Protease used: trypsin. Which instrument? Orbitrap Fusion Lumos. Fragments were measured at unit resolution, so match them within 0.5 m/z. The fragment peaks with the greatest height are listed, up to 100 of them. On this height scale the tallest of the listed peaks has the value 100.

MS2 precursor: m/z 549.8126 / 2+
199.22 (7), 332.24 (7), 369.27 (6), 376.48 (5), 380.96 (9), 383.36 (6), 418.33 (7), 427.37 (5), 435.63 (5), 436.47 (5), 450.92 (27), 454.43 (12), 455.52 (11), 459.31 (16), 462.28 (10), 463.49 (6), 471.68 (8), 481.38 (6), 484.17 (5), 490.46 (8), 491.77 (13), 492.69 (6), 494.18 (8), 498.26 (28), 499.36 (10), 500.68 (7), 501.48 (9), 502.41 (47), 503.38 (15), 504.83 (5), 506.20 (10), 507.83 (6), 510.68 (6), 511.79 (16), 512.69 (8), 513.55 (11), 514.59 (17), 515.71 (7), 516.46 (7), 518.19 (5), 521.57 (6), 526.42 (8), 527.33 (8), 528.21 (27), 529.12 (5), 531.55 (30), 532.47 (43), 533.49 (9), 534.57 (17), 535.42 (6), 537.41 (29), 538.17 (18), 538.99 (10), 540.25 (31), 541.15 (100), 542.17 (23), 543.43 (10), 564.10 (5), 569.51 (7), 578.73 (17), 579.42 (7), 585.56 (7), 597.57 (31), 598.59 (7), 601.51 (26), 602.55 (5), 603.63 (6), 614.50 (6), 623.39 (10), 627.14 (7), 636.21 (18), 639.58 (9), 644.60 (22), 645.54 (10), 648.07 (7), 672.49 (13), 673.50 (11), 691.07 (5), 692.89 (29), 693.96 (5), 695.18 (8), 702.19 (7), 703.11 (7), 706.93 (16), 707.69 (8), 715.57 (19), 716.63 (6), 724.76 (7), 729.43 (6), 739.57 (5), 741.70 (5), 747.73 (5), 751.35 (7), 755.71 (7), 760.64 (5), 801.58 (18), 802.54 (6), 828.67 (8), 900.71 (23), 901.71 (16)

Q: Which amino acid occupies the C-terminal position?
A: That is arginine (R).

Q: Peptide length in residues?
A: Residues: 10.

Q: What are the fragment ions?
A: 199.22 (b2); 427.37 (b4); 450.92 (y8^2); 502.41 (y4); 503.38 (y4 13C); 541.15 (prec-H2O^2); 569.51 (a6); 579.42 (b6-H2O); 597.57 (b6); 598.59 (b6 13C); 601.51 (y5); 602.55 (y5 13C); 672.49 (y6); 801.58 (y7); 802.54 (y7 13C); 900.71 (y8); 901.71 (y8 13C)

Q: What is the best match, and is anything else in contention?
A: VVVEAVPTER (firm, 99%)